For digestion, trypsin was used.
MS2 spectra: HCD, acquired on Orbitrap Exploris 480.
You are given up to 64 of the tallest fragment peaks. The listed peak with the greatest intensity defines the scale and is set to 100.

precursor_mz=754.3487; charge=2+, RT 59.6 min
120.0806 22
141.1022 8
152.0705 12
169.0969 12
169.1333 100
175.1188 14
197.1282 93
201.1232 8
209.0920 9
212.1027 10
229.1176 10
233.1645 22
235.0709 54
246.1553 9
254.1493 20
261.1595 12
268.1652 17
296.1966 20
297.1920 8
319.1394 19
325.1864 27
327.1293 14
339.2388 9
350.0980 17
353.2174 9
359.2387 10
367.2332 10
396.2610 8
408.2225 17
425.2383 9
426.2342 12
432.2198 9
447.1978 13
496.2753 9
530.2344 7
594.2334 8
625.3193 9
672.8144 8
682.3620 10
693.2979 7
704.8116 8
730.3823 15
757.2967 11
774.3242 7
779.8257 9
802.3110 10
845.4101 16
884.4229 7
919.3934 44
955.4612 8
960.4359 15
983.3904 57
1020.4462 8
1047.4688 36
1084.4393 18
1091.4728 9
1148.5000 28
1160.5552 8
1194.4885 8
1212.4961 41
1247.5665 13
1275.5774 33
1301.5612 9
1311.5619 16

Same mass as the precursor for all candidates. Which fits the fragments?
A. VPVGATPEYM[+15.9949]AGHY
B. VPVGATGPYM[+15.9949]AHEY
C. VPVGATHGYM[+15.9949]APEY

A.

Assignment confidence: firm
Peak labels: 169.1333 a2, 197.1282 b2, 254.1493 PVG internal, 296.1966 b3, 319.1394 y2, 325.1864 PVGA internal, 353.2174 b4, 426.2342 PVGAT internal, 447.1978 y4, 530.2344 y5-CH4SO, 594.2334 y5, 672.8144 y13-CH4SO^2, 693.2979 y6-CH4SO, 704.8116 y13^2, 757.2967 y6, 919.3934 y8-CH4SO, 983.3904 y8, 1020.4462 y9-CH4SO, 1084.4393 y9, 1091.4728 y10-CH4SO, 1148.5000 y11-CH4SO, 1194.4885 y11-H2O, 1212.4961 y11, 1247.5665 y12-CH4SO, 1311.5619 y12